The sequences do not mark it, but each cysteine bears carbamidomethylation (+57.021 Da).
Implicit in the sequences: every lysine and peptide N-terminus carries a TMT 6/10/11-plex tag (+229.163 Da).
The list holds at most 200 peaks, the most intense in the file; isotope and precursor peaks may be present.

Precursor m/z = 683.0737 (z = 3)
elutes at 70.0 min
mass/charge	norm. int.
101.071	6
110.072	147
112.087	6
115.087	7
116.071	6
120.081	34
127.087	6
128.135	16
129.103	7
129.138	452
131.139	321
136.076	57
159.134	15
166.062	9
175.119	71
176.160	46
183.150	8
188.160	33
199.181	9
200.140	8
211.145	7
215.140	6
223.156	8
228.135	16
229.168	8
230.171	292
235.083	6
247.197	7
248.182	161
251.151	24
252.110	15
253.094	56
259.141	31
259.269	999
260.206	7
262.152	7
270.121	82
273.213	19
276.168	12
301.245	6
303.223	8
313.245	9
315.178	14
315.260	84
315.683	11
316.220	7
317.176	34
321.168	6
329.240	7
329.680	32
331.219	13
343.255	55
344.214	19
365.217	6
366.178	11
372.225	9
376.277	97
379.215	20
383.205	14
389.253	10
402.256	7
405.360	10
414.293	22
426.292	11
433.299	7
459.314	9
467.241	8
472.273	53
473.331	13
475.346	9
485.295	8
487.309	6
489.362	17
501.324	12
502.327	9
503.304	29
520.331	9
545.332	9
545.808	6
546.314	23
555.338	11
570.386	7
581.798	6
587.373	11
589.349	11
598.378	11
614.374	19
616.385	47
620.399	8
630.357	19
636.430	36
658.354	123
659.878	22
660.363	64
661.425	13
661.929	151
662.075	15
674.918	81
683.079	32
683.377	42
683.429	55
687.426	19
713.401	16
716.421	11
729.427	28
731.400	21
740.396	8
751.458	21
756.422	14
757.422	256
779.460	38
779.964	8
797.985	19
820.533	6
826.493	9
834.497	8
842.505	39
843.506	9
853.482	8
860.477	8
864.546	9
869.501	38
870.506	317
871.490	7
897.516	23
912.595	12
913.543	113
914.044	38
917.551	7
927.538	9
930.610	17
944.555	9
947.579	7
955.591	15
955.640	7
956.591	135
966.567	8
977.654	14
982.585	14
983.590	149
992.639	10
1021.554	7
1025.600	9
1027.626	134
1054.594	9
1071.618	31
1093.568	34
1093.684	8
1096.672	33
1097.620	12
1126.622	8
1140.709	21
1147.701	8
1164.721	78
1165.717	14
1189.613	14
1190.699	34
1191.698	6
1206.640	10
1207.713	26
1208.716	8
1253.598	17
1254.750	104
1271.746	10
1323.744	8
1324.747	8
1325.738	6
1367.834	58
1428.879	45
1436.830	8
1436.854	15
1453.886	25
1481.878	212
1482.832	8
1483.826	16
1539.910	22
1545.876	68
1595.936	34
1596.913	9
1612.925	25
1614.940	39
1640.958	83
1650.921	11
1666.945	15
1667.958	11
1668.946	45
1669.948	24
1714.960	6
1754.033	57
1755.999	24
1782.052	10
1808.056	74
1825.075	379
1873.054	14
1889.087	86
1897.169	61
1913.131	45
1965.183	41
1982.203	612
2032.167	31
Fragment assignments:
| m/z | ion |
|---|---|
| 112.087 | Imm-R-NH3 |
| 128.135 | tag reporter |
| 129.138 | tag reporter |
| 131.139 | tag reporter |
| 175.119 | y1 |
| 230.171 | tag ion |
| 259.141 | y2-NH3 |
| 276.168 | y2 |
| 315.260 | a1 |
| 343.255 | b1 |
| 372.225 | y3-NH3 |
| 389.253 | y3 |
| 426.292 | b2-CH4SO |
| 546.314 | b5++ |
| 555.338 | b3-CH4SO |
| 616.385 | y5 |
| 659.878 | b7++ |
| 716.421 | b8++ |
| 779.460 | y11++ |
| 779.964 | y11++ 13C |
| 912.595 | b4-CH4SO |
| 956.591 | y8 |
| 1027.626 | b5-CH4SO |
| 1054.594 | y9-NH3 |
| 1071.618 | y9 |
| 1140.709 | b6-CH4SO |
| 1254.750 | b7-CH4SO |
| 1367.834 | b8-CH4SO |
| 1428.879 | y10 |
| 1481.878 | b9-CH4SO |
| 1539.910 | y11-H2O |
| 1545.876 | b9 |
| 1640.958 | b10-H2O |
| 1754.033 | b11-H2O |
Assignment: LM[Oxidation]EKDLNLNIITR
Reliability: 90%
Close rivals: none
Modifications: oxidation on M2
Chemical formula: C84[13C]8H161N21[15N]2O26S
Bond coverage: 11 of 12
Protein: PhoH-like protein (phoH, P46343)
Taxon: Bacillus subtilis
Precursor neutral mass: 2046.199 Da

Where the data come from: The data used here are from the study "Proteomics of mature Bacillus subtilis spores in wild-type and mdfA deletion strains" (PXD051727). The sample analysed here came from Bacillus subtilis PY79. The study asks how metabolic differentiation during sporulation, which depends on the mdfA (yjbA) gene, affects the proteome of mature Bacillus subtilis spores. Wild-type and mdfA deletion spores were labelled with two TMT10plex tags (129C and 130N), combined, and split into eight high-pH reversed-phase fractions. The sample: strain: PY79; material: mature spores; extract: high pH reversed-phase peptide fraction; fraction: 6. The proteins had been digested by trypsin. Data acquired on Orbitrap Fusion.